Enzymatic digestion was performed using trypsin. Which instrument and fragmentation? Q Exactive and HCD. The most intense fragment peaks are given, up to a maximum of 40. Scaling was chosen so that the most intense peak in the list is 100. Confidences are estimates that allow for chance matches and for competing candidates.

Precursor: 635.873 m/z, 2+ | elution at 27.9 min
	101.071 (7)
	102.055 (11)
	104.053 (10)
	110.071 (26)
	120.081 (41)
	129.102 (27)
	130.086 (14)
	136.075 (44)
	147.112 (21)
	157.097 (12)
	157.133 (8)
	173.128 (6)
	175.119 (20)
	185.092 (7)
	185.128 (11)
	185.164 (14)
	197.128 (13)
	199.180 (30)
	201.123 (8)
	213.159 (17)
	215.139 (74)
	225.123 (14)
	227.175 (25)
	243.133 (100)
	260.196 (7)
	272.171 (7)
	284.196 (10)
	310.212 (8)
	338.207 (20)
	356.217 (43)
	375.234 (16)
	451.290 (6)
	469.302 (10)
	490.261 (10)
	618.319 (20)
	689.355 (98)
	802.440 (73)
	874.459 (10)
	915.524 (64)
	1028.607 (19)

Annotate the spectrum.
b2 243.133, y6 689.355, a2 215.139, y7 802.440, y8 915.524, b3 356.217, int(LI-CO) 199.180, int(LI) 227.175, b3-H2O 338.207, y1 175.119, y5 618.319, y9 1028.607, y3 375.234, b2-H2O 225.123, a1 102.055, int(IA) 185.128, y4 490.261, b4 469.302, int(IA-CO) 157.133, int(VT) 201.123, imm Q 101.071, b4-H2O 451.290, int(VT-CO) 173.128

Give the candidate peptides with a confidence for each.
ELILIAQDVTR, probability 99%

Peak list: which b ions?
b2, b3 and b4.